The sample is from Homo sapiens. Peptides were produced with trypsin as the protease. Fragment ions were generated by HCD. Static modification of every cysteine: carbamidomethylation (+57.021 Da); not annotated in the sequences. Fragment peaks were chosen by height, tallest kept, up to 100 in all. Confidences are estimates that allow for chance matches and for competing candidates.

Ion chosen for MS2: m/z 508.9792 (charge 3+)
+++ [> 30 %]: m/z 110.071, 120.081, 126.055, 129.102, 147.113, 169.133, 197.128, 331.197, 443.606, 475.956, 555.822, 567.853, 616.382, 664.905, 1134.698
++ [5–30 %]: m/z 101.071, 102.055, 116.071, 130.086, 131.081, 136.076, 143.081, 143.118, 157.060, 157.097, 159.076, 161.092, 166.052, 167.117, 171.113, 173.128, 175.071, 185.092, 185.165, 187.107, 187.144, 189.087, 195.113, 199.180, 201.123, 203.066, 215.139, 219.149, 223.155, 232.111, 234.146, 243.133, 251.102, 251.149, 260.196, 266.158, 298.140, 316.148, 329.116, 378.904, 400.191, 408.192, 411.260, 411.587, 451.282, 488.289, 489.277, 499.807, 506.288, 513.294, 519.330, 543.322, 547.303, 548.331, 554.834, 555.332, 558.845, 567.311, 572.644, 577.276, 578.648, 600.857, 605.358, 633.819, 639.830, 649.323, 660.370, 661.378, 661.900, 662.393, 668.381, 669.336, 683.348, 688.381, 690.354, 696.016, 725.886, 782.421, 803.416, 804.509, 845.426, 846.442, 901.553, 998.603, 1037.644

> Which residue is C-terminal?
That is lysine (K).

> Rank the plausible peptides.
VPPPPPIARAVVPSK [0.99]

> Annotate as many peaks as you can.
129.102 (y_1-18); 130.086 (y_1-17); 147.113 (y_1); 157.097 (y_3-18^2); 169.133 (a_2); 197.128 (b_2); 234.146 (y_2); 331.197 (y_3); 443.606 (y_13^3); 475.956 (y_14^3); 488.289 (b_5); 519.330 (y_10^2); 548.331 (b_11^2); 558.845 (y_11-18^2); 567.853 (y_11^2); 616.382 (y_12^2); 664.905 (y_13^2); 1037.644 (y_10); 1134.698 (y_11)